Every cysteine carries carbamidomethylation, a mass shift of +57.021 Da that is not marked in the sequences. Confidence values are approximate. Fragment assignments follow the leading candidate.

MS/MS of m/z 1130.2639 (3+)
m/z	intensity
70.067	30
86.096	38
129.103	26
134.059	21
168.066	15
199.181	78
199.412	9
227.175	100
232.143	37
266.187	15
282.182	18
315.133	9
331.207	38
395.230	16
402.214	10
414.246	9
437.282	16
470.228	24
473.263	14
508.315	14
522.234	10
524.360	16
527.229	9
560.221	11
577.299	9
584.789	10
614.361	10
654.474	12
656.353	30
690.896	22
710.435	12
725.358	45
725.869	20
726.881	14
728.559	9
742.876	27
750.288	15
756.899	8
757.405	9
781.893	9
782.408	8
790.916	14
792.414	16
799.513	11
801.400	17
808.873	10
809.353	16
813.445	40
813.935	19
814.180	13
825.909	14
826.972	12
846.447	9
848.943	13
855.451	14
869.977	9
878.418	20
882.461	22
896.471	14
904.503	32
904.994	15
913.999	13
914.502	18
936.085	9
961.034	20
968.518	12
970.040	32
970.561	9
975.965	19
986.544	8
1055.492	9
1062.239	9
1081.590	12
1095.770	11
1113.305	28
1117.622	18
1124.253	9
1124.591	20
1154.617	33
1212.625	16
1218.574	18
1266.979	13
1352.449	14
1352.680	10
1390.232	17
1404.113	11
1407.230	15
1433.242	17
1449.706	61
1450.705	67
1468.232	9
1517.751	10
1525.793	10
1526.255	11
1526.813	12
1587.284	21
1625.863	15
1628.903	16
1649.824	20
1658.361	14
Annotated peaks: y(2) +GR (232.143), y(3) +V (331.207), y(12) (1352.680), y(13) +P (1449.706), y(13)^2 (725.358), y(14)^2 +L (781.893), y(15) +S (1649.824), b(2) +LI (227.175), b(10) (1081.590), b(11) +M (1212.625), b(13) +WK (1526.813), b(14) +V (1625.863), b(14)^2 (813.445), b(15)^2 +L (869.977), b(17)^2 +SL (970.040), y(18)-H2O^2 (986.544), b(4)-NH3 (437.282), b(5)-NH3 (508.315), b(16)-H2O^2 (904.503), b(16)-NH3^2 (904.994), b(17)-H2O^2 (961.034), a(2) (199.181), p-NH3^3 (1124.253), int. WKV (414.246), immonium P (70.067), immonium L/I (86.096), p-NH3^3 iso1 (1124.591), y(13) iso1 (1450.705)
Best candidate: LIINADELAQMWKVLSLPTDLFNSVMNVGR as its M+1 isotope
Estimated confidence: 55%
Other possibilities: other, 45%

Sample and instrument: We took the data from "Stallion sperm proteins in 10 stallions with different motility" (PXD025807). Origin (species): Equus caballus. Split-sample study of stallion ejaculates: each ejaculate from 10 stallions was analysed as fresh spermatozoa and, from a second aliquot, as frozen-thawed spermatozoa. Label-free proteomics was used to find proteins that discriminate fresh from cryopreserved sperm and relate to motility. Experimental condition: material: spermatozoa; method: reversed-phase UHPLC, positive ESI, Q-TOF, auto MS/MS, label-free. Proteolytic enzyme: trypsin. For these spectra the fragmentation method was CID.